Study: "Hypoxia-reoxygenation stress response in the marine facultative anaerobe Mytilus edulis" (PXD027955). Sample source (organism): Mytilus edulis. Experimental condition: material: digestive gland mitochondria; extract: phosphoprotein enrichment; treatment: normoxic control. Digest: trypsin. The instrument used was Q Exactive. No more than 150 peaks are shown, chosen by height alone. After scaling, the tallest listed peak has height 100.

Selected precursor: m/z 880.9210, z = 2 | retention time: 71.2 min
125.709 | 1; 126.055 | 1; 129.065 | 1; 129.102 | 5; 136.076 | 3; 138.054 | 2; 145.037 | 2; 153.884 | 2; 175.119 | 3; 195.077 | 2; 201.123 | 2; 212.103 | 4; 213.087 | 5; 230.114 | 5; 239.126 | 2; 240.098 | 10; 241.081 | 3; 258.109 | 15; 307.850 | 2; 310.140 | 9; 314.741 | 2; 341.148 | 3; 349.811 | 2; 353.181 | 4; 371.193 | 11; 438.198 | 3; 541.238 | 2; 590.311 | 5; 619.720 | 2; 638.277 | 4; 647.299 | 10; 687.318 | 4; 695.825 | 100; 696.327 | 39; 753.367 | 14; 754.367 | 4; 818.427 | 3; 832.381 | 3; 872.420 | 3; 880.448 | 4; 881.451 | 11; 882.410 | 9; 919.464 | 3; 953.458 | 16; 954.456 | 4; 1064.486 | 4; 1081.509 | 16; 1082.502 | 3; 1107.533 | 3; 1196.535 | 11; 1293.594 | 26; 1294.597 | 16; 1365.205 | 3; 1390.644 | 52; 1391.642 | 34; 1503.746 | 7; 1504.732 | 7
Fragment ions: 175.119 (y1); 590.311 (y4); 753.367 (y5); 953.458 (y7); 1081.509 (y8); 1196.535 (y9); 1293.594 (y10); 647.299 (y10^2); 1390.644 (y11); 695.825 (y11^2); 258.109 (b2); 371.193 (b3); 1064.486 (y8-NH3); 687.318 (y11-NH3^2); 240.098 (b2-H2O); 241.081 (b2-NH3); 353.181 (b3-H2O); 230.114 (a2); 213.087 (internal-PD); 310.140 (internal-PPD); 341.148 (internal-PDQ); 438.198 (internal-PPDQ); 638.277 (internal-PPDQAE); 136.076 (imm Y); 696.327 (y11^2+i); 754.367 (y5+i); 954.456 (y7+i); 1294.597 (y10+i); 1391.642 (y11+i)
Suggested sequence: QELPPDQAEYC[Propionamide]IQR
ID confidence: leaning, 70%
Runners-up: something else (doubtful, 30%)
Observed mass: 1759.827 Da